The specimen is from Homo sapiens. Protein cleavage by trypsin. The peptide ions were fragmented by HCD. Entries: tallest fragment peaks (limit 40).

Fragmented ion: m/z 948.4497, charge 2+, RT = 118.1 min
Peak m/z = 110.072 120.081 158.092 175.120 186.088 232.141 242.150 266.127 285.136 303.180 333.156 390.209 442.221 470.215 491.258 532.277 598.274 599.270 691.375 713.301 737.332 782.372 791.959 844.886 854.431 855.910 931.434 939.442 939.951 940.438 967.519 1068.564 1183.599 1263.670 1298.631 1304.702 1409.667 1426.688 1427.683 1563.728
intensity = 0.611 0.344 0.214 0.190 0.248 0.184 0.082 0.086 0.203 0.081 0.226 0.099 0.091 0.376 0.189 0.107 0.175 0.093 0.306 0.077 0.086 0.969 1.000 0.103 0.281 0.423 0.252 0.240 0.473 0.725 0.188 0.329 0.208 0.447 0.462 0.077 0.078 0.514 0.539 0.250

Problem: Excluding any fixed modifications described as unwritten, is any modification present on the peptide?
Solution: Yes, the peptide bears deamidation on N6.

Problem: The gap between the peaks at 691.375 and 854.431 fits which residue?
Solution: Measured gap 163.056 versus residue mass 163.063: a match to tyrosine (Y).

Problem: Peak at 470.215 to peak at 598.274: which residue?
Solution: gap=128.059; residue=glutamine (Q); residue mass=128.059

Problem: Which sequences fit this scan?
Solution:
1. NAFHQN[Deamidated]DTIYSLTSAGR (confidence 99%)

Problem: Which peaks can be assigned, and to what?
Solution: 110.072: immonium H, 120.081: immonium F, 158.092: a2, 175.120: y1, 186.088: b2, 232.141: y2, 266.127: internal HQ, 285.136: internal FH, 303.180: y3, 333.156: b3, 390.209: y4, 442.221: a4, 470.215: b4, 491.258: y5, 598.274: b5, 691.375: y7, 713.301: b6, 782.372: y14^2+, 854.431: y8, 855.910: y15^2+, 939.442: parent-H2O^2+, 939.951: parent-NH3^2+, 967.519: y9, 1068.564: y10, 1183.599: y11, 1298.631: y12, 1409.667: y13-NH3, 1426.688: y13, 1427.683: y13 isotope, 1563.728: y14